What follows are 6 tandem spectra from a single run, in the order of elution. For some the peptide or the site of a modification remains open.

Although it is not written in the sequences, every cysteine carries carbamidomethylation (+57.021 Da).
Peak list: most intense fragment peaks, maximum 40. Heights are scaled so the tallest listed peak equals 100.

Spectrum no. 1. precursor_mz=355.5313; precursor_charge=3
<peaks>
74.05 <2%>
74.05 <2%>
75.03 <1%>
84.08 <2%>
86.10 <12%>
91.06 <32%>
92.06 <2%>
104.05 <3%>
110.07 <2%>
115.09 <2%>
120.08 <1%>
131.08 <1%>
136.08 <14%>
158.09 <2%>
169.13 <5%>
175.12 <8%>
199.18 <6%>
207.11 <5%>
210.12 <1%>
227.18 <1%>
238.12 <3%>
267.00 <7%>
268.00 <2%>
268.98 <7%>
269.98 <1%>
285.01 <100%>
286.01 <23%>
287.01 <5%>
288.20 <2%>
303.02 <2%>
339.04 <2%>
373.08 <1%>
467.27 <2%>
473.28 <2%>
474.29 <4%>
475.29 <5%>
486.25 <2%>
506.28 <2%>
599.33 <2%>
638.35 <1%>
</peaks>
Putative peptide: MSALRPPHR - probable
Precursor mass error: +1.1 ppm | Matched intensity: 11% | Backbone bonds with an ion: 3 of 8 | Protein match: DEAD-box ATP-dependent RNA helicase CshA (cshA, Q99SH6) | Organism: Staphylococcus aureus
Peaks accounted for:
175.12,y1
506.28,y4
467.27,y8 2+
158.09,y1-NH3
638.35,b6-H2O
86.10,immonium L/I
104.05,immonium M
110.07,immonium H

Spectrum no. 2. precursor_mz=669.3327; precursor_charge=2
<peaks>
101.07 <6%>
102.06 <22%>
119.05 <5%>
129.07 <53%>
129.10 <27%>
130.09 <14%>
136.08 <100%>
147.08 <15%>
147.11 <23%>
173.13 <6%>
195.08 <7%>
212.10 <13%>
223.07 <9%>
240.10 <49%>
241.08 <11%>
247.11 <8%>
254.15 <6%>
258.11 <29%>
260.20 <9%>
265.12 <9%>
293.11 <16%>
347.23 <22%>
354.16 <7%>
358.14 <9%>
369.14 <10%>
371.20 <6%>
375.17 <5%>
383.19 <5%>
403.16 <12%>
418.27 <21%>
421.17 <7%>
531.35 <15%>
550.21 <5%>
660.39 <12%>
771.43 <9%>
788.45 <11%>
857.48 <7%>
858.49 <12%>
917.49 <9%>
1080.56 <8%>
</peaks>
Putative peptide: not identified

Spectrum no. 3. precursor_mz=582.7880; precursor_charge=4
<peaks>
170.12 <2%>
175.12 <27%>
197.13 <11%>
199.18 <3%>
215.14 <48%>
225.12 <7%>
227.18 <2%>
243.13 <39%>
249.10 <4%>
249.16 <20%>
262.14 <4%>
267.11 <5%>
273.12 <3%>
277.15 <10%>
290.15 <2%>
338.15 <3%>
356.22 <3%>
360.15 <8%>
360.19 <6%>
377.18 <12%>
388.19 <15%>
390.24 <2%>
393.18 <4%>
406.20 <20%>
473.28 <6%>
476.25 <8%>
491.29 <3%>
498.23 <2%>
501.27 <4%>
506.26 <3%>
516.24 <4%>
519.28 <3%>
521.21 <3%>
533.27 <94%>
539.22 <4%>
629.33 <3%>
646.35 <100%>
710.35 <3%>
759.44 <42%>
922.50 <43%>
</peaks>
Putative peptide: EHASNVGISTHLETAAGFLMDK - probable
Precursor mass error: +0.6 ppm | Matched intensity: 5% | Backbone bonds with an ion: 7 of 21
Peaks accounted for:
262.14,y2
393.18,y3
506.26,y4
710.35,y6
267.11,b2
338.15,b3
539.22,b5
249.10,b2-H2O
521.21,b5-H2O
Likely co-fragmented peptide: ELYILGVSDR [z=2] - y1 175.12, b2 243.13, y2 290.15, y3 377.18, b3 406.20, y4 476.25, b4 519.28, y5 533.27, y6 646.35, y7 759.44, y8 922.50

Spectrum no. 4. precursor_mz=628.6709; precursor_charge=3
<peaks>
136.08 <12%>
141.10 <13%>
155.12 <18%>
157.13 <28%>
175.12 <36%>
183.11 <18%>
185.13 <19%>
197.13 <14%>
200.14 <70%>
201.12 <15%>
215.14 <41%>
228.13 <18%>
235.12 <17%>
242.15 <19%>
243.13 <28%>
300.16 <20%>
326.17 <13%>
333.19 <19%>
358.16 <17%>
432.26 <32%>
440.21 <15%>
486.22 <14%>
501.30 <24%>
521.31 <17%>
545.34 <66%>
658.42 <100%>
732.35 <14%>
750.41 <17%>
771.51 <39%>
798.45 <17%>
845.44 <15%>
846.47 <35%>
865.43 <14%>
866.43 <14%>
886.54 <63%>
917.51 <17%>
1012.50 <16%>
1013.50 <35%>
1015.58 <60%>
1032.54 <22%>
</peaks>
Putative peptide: AIEIAEQALESVEPGVTK - possible
Peaks accounted for:
501.30,y5
185.13,b2
242.15,y5-H2O 2+
798.45,y8-H2O
157.13,a2
Likely co-fragmented peptide: AGIEDIIIVTGR [z=2] - y1 175.12, y3 333.19, y4 432.26, b5 486.22, y5 545.34, y6 658.42, y7 771.51, y8 886.54, y9 1015.58

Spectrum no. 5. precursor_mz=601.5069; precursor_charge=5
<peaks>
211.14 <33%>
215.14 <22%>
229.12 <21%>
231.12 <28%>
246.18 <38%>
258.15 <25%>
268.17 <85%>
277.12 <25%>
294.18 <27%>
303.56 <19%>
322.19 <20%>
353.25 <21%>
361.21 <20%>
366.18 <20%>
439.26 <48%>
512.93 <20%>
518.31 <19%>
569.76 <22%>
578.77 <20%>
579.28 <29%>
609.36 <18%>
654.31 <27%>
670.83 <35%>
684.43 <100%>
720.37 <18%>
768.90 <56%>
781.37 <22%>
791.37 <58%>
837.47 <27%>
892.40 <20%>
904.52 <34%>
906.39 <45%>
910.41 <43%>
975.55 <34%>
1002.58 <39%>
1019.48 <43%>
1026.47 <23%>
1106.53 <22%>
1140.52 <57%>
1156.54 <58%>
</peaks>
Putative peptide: MVEGLMHDLNITIPVAIHLDHGSSFEK - probable
Precursor mass error: -0.4 ppm | Matched intensity: 59% | Backbone bonds with an ion: 11 of 26 | Protein match: Fructose-bisphosphate aldolase (fba, P67477) | Organism: Staphylococcus aureus
Peaks accounted for:
654.31,y6
791.37,y7
906.39,y8
1019.48,y9
1156.54,y10
578.77,y10 2+
670.83,y12 2+
720.37,y13 2+
768.90,y14 2+
512.93,y14 3+
231.12,b2
1026.47,b9
1140.52,b10
258.15,y2-H2O
579.28,y5-H2O
211.14,internal-IP
215.14,internal-IT
229.12,internal-VE
268.17,internal-PVA
277.12,internal-FE
322.19,internal-AIH
366.18,internal-HDL
518.31,internal-PVAIH

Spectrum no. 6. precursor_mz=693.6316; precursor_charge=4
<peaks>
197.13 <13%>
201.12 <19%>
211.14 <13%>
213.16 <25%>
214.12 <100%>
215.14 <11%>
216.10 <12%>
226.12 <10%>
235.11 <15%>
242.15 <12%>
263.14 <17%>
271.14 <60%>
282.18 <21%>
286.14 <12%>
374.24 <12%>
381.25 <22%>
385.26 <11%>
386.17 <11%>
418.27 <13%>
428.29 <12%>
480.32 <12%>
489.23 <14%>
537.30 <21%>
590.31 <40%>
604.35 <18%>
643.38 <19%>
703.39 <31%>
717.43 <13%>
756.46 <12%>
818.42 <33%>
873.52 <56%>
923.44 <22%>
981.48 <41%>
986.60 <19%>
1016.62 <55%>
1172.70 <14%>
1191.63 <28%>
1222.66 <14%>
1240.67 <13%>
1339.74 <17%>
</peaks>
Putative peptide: LVEMVRPQLSSVIQPLYDIGAVGMR - probable
Precursor mass error: +3.6 ppm | Matched intensity: 31% | Backbone bonds with an ion: 8 of 24 | Protein match: Catabolite control protein A (ccpA, P67655) | Organism: Staphylococcus aureus
Peaks accounted for:
590.31,y6
703.39,y7
818.42,y8
981.48,y9
1191.63,y11
213.16,b2
1240.67,b11
1339.74,b12
1222.66,b11-H2O
242.15,internal-IGA
286.14,internal-DIG
489.23,internal-PLYD

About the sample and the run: Sample: Staphylococcus aureus. The study asks how a phage-resistant clinical Staphylococcus aureus strain of sequence type 239 responds to infection with a Herelleviridae phage. Exponential cultures were either infected with phage vB_SauM-515A1 at MOI 10 or left uninfected for 30 min, in three biological replicates, and analysed by proteomics alongside transcriptomics. The peptides result from digestion with trypsin. The mass spectrometer used for acquisition was Q Exactive HF.